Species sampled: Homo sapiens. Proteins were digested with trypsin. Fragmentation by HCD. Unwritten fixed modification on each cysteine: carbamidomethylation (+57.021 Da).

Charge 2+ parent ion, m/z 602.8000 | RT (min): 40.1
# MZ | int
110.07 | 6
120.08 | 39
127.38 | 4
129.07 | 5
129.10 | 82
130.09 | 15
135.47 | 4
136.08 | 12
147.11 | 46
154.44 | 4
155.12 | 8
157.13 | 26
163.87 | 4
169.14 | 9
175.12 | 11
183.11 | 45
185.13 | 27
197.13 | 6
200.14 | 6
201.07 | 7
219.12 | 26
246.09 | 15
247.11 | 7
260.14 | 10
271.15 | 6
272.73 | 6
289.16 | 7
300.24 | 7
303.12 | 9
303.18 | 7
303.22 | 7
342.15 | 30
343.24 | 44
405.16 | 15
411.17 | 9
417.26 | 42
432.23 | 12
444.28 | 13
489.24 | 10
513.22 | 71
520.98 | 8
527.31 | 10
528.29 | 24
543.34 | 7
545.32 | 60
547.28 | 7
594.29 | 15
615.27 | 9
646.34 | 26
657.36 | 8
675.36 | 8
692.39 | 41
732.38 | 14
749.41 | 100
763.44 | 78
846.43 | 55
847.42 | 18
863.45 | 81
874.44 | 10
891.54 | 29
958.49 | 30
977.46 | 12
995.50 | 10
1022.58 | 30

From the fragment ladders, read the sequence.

At charge 2+, a precursor m/z of 602.8000 gives a neutral mass of 1203.585 Da.

y series, C-terminal residue first, counted from water plus a proton (19.018):
y1 147.11: +128.09 = K
y2 303.22: +156.11 = R
y3 417.26: +114.04 = N
y4 545.32: +128.06 = Q
y5 692.39: +147.07 = F
y6 749.41: +57.02 = G
y7 863.45: +114.04 = N
Last y ion to MH+: 341.14 = a gap, left open

b series, read from the N-terminus, beginning at a proton (1.007):
b ion 342.15: +341.14 = a gap, left open
b ion 513.22: +171.07 = tentatively G + N, order unknown

Combined: {341.14}NGFQNRK. These steps give only the mass of each gap.

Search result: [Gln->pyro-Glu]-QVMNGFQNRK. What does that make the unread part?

[Gln->pyro-Glu]-QVM weighs 341.141, for the gap of 341.14.
Whole peptide: calculated 1203.582 Da, measured 1203.585.

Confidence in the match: confident
Peak annotations: y6+ at 749.41, y1-H2O+ at 129.10, y7+ at 863.45, b5+ at 513.22, y4+ at 545.32, y7-NH3+ at 846.43, y1+ at 147.11, a2+ at 183.11, y3+ at 417.26, y5+ at 692.39, F immonium at 120.08, b3+ at 342.15, y4-NH3+ at 528.29, y1-NH3+ at 130.09, prec-NH3++ at 594.29, int MN at 246.09, y6-NH3+ at 732.38, y7++ at 432.23, y8-NH3++ at 489.24, y4-H2O+ at 527.31, int MNG at 303.12, y9++ at 547.28, y2+ at 303.22